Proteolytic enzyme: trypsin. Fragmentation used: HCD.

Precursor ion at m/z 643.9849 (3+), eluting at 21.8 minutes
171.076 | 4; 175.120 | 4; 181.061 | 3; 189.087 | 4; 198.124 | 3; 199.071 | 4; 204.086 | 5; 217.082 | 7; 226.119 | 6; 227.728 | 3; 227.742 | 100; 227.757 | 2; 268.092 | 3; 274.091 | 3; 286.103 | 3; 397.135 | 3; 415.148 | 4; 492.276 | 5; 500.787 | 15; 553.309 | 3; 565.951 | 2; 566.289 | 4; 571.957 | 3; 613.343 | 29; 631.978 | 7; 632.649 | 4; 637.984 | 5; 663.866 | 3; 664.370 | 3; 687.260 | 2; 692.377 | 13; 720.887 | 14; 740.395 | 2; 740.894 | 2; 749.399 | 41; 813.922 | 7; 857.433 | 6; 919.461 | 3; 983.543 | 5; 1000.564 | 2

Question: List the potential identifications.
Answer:
1) ESSEGGGTPQPPPRPPSPR (99%)

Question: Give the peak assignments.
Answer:
  175.120 y1
  189.087 a2
  198.124 int. PQ-CO
  199.071 b2-H2O
  217.082 b2
  226.119 int. PQ
  286.103 b3-H2O
  415.148 b4-H2O
  492.276 y9-NH3 2+
  500.787 y9 2+
  553.309 y5
  571.957 y17 3+
  613.343 y11 2+
  637.984 p-H2O 3+
  663.866 y12 2+
  664.370 y12 2+ 13C
  687.260 b8-H2O
  692.377 y13 2+
  720.887 y14 2+
  740.395 y15-H2O 2+
  740.894 y15-H2O 2+ 13C
  749.399 y15 2+
  813.922 y16 2+
  857.433 y17 2+
  983.543 y9-NH3
  1000.564 y9